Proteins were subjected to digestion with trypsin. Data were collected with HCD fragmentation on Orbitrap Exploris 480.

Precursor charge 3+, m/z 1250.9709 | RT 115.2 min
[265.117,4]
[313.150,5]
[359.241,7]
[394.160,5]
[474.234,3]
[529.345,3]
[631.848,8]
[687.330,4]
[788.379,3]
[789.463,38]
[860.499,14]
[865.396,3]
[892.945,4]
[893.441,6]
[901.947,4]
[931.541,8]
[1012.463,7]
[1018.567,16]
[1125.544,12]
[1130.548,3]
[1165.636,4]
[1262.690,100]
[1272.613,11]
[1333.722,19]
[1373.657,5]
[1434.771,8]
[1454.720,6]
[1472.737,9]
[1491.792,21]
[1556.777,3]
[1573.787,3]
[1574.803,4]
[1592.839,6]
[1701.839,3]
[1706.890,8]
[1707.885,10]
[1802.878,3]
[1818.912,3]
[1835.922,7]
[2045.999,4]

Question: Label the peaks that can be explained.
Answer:
265.117  b2
359.241  y3
394.160  b3
474.234  internal PFSAA
529.345  y5
631.848  y12(2+)
687.330  b11(2+)
789.463  y7
860.499  y8
865.396  b7
892.945  b15-H2O(2+)
893.441  b15-NH3(2+)
901.947  b15(2+)
931.541  y9
1012.463  b8
1018.567  y10
1125.544  b9
1130.548  b19(2+)
1165.636  y11
1262.690  y12
1272.613  b10
1333.722  y13
1373.657  b11
1434.771  y14
1454.720  b12-H2O
1472.737  b12
1491.792  y15
1573.787  b13
1574.803  b13 isotope
1592.839  y16
1701.839  b14
1706.890  y17
1707.885  y17 isotope
1802.878  b15
1818.912  y18-NH3
1835.922  y18

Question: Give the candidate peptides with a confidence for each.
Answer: TYELDDKFLFTVTQTLENTGTAPFSAAPYGILAR
Est. probability: 0.99
Next best: nothing close